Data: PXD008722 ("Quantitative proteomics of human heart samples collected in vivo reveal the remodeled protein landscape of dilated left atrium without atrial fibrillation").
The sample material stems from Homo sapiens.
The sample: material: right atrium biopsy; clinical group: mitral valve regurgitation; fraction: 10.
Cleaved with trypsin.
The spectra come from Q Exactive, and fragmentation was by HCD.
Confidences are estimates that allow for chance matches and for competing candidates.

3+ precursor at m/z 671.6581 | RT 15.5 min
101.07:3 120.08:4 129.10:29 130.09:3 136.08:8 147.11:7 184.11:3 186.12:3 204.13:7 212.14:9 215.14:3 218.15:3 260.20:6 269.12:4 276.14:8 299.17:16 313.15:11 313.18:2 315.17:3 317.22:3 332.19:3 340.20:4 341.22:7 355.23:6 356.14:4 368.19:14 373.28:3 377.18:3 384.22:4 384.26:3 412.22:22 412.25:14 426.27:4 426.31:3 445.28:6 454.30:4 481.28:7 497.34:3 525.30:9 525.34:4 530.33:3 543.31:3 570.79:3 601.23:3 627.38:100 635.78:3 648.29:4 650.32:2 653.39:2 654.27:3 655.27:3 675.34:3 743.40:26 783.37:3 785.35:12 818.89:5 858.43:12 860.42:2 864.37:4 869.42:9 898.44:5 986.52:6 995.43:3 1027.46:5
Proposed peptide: M[+15.9949]KTATDEAYKDPSNLQGK (prob. 99%)
Modifications: oxidation on M1
Monoisotopic mass: 2011.9521 Da
Precursor mass error: +0.2 ppm
Explained intensity: 44%
Protein: Spectrin alpha chain, non-erythrocytic 1 (SPTAN1, Q13813)
Neutral mass: 2011.952 Da
Order not fixed by the main ion series: M1-K2, T5-D6, E7-A8, P12-N14
Annotation:
* 129.10 = y1-H2O
* 743.40 = y7
* 412.22 = PSNL internal
* 299.17 = LQG internal
* 858.43 = y8
* 869.42 = y16^2
* 212.14 = b2-CH4SO
* 136.08 = imm Y
* 276.14 = b2
* 204.13 = y2
* 147.11 = y1
* 986.52 = y9
* 445.28 = y4
* 818.89 = y15^2
* 864.37 = b8
* 384.22 = b4-CH4SO
* 101.07 = imm Q
* 635.78 = b11^2
* 332.19 = y3
* 783.37 = y14^2
* 186.12 = y2-H2O
* 315.17 = y3-NH3
* 130.09 = y1-NH3
* 377.18 = b3
* 675.34 = y12^2
* 860.42 = y16-H2O^2
* 313.18 = b3-CH4SO
* 650.32 = prec-CH4SO^3